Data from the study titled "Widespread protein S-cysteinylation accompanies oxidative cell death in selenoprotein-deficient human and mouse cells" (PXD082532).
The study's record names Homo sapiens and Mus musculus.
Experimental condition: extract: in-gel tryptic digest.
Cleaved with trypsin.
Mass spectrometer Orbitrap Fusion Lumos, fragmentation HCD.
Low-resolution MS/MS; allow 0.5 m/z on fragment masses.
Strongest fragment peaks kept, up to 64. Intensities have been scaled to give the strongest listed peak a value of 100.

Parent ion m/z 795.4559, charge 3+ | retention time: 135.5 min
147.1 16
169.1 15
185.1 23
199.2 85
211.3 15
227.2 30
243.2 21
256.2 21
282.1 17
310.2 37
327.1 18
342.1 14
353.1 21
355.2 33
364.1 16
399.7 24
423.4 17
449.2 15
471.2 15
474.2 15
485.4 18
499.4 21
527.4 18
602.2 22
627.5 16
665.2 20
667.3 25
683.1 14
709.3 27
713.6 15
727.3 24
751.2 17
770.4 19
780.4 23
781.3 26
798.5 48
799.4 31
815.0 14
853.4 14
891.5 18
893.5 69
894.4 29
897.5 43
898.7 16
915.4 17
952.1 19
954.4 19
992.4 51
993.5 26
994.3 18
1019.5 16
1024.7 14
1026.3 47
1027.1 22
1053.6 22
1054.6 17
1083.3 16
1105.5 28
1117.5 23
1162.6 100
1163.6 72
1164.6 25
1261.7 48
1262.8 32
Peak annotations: y1 +K 147.1 | y2 +Y 310.2 | y3 +L 423.4 | y6 +C[+125.0477]LE 893.5 | y7 +V 992.4 | y8 +L 1105.5 | y9 +G 1162.6 | y10 +V 1261.7 | b2 +II 227.2 | b8 781.3 | b11 +TAA 1024.7 | a2 199.2 | y6 iso1 894.4 | y7 iso1 993.5 | y9 iso1 1163.6 | y10 iso1 1262.8
Proposed sequence: IIPAIATTTAAVVGLVC[+125.0477]LELYK
Certainty: 99%
PTMs: N-ethylmaleimide on C17
Error: +0.9 ppm
Intensity explained: 40%
Bond coverage: 11 of 21
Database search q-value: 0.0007
Observed mass: 2383.346 Da
Order taken from the database: P3-T8, T9-A11, C17-E19